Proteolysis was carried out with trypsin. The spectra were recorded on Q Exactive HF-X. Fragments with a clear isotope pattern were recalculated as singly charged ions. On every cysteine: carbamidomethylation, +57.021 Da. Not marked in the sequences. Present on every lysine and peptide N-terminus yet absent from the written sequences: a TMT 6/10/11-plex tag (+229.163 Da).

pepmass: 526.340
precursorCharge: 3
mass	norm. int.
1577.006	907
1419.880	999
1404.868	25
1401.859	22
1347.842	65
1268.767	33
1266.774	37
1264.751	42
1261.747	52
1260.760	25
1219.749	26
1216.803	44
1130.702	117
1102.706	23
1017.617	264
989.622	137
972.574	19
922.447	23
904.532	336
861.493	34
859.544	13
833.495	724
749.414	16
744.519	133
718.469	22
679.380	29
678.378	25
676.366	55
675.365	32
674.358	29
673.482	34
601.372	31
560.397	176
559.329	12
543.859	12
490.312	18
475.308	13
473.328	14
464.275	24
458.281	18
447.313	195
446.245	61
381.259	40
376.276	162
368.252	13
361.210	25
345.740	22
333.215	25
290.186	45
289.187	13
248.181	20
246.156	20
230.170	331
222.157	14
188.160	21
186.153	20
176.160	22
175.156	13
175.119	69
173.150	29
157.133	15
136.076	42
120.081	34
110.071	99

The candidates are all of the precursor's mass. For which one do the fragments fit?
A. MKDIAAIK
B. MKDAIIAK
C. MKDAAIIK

B, i.e. MKDAIIAK. b and y ions matched to peaks: 10 for A, 14 for B and 10 for C.

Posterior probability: 99%
Fragment annotation:
- 376.276: y1
- 447.313: y2
- 560.397: y3
- 673.482: y4
- 744.519: y5
- 859.544: y6
- 1216.803: y7
- 361.210: b1
- 718.469: b2
- 833.495: b3
- 904.532: b4
- 1017.617: b5
- 1130.702: b6
- 601.372: b7²⁺
- 333.215: a1
- 989.622: a5
- 1102.706: a6
- 1577.006: prec
- 230.170: tag ion